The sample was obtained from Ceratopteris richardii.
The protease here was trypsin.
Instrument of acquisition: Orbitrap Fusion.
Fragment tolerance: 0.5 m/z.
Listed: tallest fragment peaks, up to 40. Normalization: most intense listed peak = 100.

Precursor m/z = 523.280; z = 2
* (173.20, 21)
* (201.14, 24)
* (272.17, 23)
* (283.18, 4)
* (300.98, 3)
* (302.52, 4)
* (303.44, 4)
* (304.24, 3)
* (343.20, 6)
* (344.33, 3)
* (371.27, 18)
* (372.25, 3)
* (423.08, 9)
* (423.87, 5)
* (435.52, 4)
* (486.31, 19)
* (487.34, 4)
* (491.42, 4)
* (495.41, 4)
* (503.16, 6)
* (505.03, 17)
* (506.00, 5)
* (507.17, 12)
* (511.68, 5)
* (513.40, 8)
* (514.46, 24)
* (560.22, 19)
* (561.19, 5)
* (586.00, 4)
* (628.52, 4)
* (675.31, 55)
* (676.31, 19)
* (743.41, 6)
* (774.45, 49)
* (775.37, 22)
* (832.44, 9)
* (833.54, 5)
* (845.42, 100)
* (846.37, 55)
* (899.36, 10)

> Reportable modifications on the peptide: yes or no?
No, none to report.

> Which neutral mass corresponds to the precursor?
From (m/z − 1.00728) × 2 we get 1044.545 Da.

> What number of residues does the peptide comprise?
11 residues in total.

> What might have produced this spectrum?
SLAVDGEAGVK (secure)

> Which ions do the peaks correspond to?
a2+ 173.20 | b2+ 201.14 | b3+ 272.17 | a4+ 343.20 | b4+ 371.27 | b4+ isotope 372.25 | y9++ 423.08 | b5+ 486.31 | b5+ isotope 487.34 | y5+ 503.16 | prec-H2O++ 514.46 | y6+ 560.22 | y6+ isotope 561.19 | y7+ 675.31 | y7+ isotope 676.31 | b8+ 743.41 | y8+ 774.45 | y8+ isotope 775.37 | y9+ 845.42 | y9+ isotope 846.37 | b10+ 899.36

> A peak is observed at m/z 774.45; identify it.
The m/z 774.45 peak is y8+, meaning the last 8 residues (VDGEAGVK), charge 1+.